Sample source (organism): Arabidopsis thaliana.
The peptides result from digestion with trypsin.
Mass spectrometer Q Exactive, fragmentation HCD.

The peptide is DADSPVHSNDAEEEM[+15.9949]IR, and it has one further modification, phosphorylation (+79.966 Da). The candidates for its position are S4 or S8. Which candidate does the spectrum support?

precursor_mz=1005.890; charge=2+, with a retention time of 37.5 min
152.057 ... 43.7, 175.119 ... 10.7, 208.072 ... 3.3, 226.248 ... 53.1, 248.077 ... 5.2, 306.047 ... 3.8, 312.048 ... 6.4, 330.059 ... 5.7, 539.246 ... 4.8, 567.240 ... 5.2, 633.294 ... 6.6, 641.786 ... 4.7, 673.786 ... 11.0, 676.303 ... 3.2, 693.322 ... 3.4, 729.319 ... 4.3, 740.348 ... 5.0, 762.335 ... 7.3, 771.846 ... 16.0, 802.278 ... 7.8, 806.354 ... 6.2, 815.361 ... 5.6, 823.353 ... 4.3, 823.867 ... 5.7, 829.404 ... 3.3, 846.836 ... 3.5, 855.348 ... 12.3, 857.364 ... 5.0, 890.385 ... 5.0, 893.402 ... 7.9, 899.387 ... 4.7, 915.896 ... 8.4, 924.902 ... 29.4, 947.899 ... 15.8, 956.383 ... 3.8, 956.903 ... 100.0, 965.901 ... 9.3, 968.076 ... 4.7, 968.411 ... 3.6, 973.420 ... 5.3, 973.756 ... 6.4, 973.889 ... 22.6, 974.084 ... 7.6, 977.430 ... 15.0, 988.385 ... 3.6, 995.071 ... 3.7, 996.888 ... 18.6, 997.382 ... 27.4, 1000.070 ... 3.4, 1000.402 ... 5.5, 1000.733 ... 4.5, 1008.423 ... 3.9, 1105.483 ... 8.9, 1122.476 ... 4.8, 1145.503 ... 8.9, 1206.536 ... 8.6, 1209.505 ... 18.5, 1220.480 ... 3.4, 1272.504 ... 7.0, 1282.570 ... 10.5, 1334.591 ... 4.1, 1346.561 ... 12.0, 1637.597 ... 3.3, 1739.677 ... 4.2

Answer: S4 (DADS[+79.9663]PVHSNDAEEEM[+15.9949]IR). Putting the modification on S4 matches y13^2+ at 771.846, y10 at 1209.505 and y11 at 1346.561; putting it on S8 does not.

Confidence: almost certain, 99%
Marked peaks: y1 175.12 | b6-98 567.24 | y11-64^2+ 641.79 | y11^2+ 673.79 | y5-17 676.30 | y5 693.32 | y13^2+ 771.85 | b7 802.28 | y14-98^2+ 806.35 | y7-64 829.40 | y14-17^2+ 846.84 | y14^2+ 855.35 | y7 893.40 | y16-98^2+ 899.39 | parent-98^2+ 956.90 | parent-64^2+ 973.89 | parent-18^2+ 996.89 | parent-17^2+ 997.38 | y8 1008.42 | y9 1122.48 | y10-64 1145.50 | y10 1209.51 | b12-98 1220.48 | y11-64 1282.57 | y11 1346.56